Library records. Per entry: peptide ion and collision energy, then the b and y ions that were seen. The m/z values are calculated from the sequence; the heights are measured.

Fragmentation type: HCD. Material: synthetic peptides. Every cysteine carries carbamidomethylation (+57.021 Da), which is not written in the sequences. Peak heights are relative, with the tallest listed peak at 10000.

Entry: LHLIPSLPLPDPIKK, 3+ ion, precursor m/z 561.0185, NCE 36
147.113 = 602 y1;
243.176 = 140 y4^2;
251.150 = 4929 b2;
275.208 = 2081 y2;
287.689 = 162 b5^2;
331.205 = 219 b6^2;
349.216 = 1230 y6^2;
364.234 = 10000 b3;
387.747 = 138 b7^2;
388.292 = 264 y3;
405.758 = 163 y7^2;
436.274 = 95 b8^2;
454.284 = 416 y8^2;
477.318 = 6133 b4;
485.345 = 9331 y4;
510.826 = 80 y9^2;
574.371 = 236 b5;
600.372 = 703 y5;
602.869 = 94 y11^2;
659.411 = 51 y12^2;
661.403 = 3450 b6;
697.424 = 9360 y6;
774.487 = 3743 b7;
810.508 = 958 y7;
871.540 = 69 b8;
907.561 = 3440 y8;
984.624 = 77 b9;
1107.677 = 119 y10;
1204.730 = 160 y11

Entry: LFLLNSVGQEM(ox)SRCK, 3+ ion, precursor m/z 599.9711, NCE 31
147.113 = 521 y1;
261.160 = 10000 b2;
307.143 = 426 y2;
349.160 = 84 y5^2;
374.244 = 2457 b3;
413.681 = 85 y6^2;
463.245 = 221 y3;
477.710 = 141 y7^2;
487.328 = 95 b4;
506.221 = 1547 y8^2;
550.277 = 599 y4;
555.755 = 1160 y9^2;
599.271 = 2571 y10^2;
601.371 = 58 b5;
656.293 = 6284 y11^2;
697.312 = 565 y5;
712.835 = 6519 y12^2;
746.385 = 117 b13^2;
769.377 = 7793 y13^2;
826.355 = 593 y6;
842.911 = 1838 y14^2;
954.413 = 267 y7;
972.551 = 43 b9;
1011.435 = 2217 y8;
1110.503 = 448 y9;
1197.535 = 377 y10;
1311.578 = 266 y11;
1424.662 = 38 y12

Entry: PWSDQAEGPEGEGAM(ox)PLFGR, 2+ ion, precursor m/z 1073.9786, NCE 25
175.119 = 1044 y1;
232.140 = 4570 y2;
284.139 = 4810 b2;
371.171 = 1992 b3;
379.209 = 2710 y3;
486.198 = 5176 b4;
492.293 = 117 y4;
589.346 = 10000 y5;
614.257 = 2837 b5;
685.294 = 4214 b6;
736.381 = 1871 y6;
807.418 = 699 y7;
814.337 = 6890 b7;
831.383 = 480 y16^2;
864.440 = 3901 y8;
871.358 = 2333 b8;
932.413 = 829 y18^2;
968.411 = 110 b9;
993.482 = 1057 y9;
1025.452 = 972 y19^2;
1050.504 = 3743 y10;
1097.453 = 2097 b10;
1154.475 = 465 b11;
1179.546 = 172 y11;
1276.599 = 3711 y12;
1283.517 = 1862 b12;
1333.620 = 8936 y13;
1340.539 = 272 b13;
1411.576 = 861 b14;
1462.663 = 3865 y14;
1533.700 = 2380 y15;
1558.611 = 2002 b15;
1661.759 = 1539 y16;
1768.748 = 480 b17;
1776.786 = 367 y17;
1863.818 = 1378 y18;
1915.817 = 535 b18

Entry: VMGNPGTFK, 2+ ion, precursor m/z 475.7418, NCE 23
147.113 = 299 y1;
231.116 = 1898 b2;
288.138 = 222 b3;
294.181 = 109 y2;
395.229 = 55 y3;
402.181 = 335 b4;
426.208 = 638 y8^2;
452.250 = 104 y4;
549.303 = 1683 y5;
663.346 = 365 y6;
720.367 = 10000 y7;
851.408 = 3247 y8

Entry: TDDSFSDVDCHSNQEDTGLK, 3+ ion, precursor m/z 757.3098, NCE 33
147.113 = 2930 y1;
217.082 = 9180 b2;
260.197 = 1265 y2;
317.218 = 2229 y3;
332.109 = 5249 b3;
418.266 = 7358 y4;
419.141 = 2820 b4;
533.293 = 1946 y5;
564.768 = 1263 y10^2;
566.209 = 192 b5;
644.783 = 3174 y11^2;
662.336 = 1470 y6;
702.296 = 2876 y12^2;
751.831 = 3623 y13^2;
790.394 = 810 y7;
809.344 = 3132 y14^2;
852.860 = 10000 y15^2;
904.437 = 2153 y8;
926.394 = 4375 y16^2;
969.910 = 3477 y17^2;
991.469 = 5679 y9;
1027.424 = 4058 y18^2;
1084.937 = 1077 y19^2;
1128.528 = 2263 y10;
1288.559 = 1655 y11;
1403.586 = 1658 y12;
1502.654 = 164 y13;
1617.681 = 174 y14

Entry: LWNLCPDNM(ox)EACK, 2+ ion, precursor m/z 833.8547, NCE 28
147.113 = 219 y1;
300.171 = 2979 b2;
307.143 = 558 y2;
378.181 = 331 y3;
414.214 = 4971 b3;
527.298 = 1610 b4;
570.710 = 950 y9^2;
684.273 = 202 y11^2;
687.328 = 1018 b5;
768.302 = 563 y6;
777.313 = 321 y12^2;
980.381 = 10000 y8;
1140.412 = 4453 y9;
1253.496 = 1396 y10;
1367.539 = 1702 y11

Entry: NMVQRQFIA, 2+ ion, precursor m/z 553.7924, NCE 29
203.139 = 2224 y2;
246.091 = 4080 b2;
315.163 = 82 b5^2;
345.159 = 2482 b3;
350.207 = 120 y3;
379.192 = 1305 b6^2;
431.251 = 311 y7^2;
452.727 = 1648 b7^2;
509.269 = 103 b8^2;
629.319 = 826 b5;
634.367 = 1779 y5;
757.377 = 2664 b6;
762.426 = 6626 y6;
861.494 = 10000 y7;
904.446 = 7275 b7;
992.535 = 287 y8;
1017.530 = 90 b8

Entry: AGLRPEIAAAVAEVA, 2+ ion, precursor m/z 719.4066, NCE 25
189.123 = 2612 y2;
242.150 = 757 b3;
318.166 = 456 y3;
389.203 = 718 y4;
440.256 = 1271 b9^2;
475.775 = 5181 b10^2;
525.309 = 10000 b11^2;
559.309 = 1104 y6;
560.827 = 8662 b12^2;
625.349 = 8701 b13^2;
674.883 = 2311 b14^2;
701.383 = 1106 y8;
808.468 = 790 b8;
879.505 = 1087 b9;
950.542 = 3289 b10;
1049.610 = 3735 b11;
1249.690 = 3345 b13